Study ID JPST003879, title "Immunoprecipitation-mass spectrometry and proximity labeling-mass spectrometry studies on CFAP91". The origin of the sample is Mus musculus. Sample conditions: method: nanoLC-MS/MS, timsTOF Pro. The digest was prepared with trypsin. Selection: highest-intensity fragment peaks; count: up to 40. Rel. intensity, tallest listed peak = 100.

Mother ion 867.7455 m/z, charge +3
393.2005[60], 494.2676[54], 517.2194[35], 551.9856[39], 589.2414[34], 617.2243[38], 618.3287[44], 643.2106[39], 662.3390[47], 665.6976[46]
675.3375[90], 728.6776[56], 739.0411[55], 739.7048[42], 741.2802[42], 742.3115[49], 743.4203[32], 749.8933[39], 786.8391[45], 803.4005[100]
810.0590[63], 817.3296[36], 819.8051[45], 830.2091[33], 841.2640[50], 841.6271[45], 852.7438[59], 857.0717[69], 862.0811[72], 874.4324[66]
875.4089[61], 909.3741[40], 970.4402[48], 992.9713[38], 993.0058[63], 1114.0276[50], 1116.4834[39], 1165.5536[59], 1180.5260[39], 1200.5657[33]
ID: (+57.02)-VDDTEEASQKPEDILAQGKDEAR
Confidence: doubtful
Observed mass: 2600.215 Da
Explained peaks: 618.3287 -> y5, 675.3375 -> y6, 803.4005 -> y7, 874.4324 -> y8, 494.2676 -> y9^2, 993.0058 -> y18^2, 739.0411 -> y20^3, 1165.5536 -> y21^2, 817.3296 -> b7, 1114.0276 -> b20^2, 393.2005 -> y7-H2O^2, 742.3115 -> b13-H2O^2, 862.0811 -> prec-NH3^3